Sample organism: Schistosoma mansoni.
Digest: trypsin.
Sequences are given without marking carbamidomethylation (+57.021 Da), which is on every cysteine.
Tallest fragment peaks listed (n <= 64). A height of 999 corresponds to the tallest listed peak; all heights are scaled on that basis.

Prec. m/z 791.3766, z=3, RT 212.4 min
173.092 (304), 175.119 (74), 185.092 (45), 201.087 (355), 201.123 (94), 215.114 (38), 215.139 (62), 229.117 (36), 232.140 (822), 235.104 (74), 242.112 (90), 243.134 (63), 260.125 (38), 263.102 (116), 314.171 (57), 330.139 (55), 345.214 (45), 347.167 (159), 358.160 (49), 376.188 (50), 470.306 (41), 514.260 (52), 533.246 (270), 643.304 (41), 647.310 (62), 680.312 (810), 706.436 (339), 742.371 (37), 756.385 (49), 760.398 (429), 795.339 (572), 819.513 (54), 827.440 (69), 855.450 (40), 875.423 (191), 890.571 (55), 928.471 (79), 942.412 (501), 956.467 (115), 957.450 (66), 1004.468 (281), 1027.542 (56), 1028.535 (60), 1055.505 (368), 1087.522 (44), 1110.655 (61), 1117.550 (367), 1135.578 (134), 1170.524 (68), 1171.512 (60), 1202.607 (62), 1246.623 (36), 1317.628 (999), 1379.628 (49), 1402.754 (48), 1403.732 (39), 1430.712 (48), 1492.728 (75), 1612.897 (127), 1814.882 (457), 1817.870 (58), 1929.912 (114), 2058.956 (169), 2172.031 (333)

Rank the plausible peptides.
AEIEDIREVFDLFDFWDGR
Match confidence: very strong, 99%

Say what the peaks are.
y1 at 175.119, y2 at 232.140, y3 at 347.167, y4 at 533.246, y5 at 680.312, y6 at 795.339, y7 at 942.412, y8 at 1055.505, y9 at 1170.524, y14 at 1814.882, y15 at 1929.912, y16 at 2058.956, y17 at 2172.031, b2 at 201.087, b3 at 314.171, b8 at 956.467, b10 at 1202.607, b11 at 1317.628, b12 at 1430.712, y2-NH3 at 215.114, y3-NH3 at 330.139, b16-H2O^2 at 1004.468, a2 at 173.092, a8 at 928.471, int DI-CO at 201.123, int EI-CO at 215.139, int DI at 229.117, int EI at 243.134, int FD at 263.102, int IED at 358.160, int EVF at 376.188, int EDIR at 514.260

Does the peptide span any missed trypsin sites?
The count is 1, after R7.

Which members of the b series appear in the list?
b2, b3, b8, b10, b11 and b12.

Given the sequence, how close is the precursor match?
From the calculated m/z, 791.3780, an error of -1.7 ppm follows.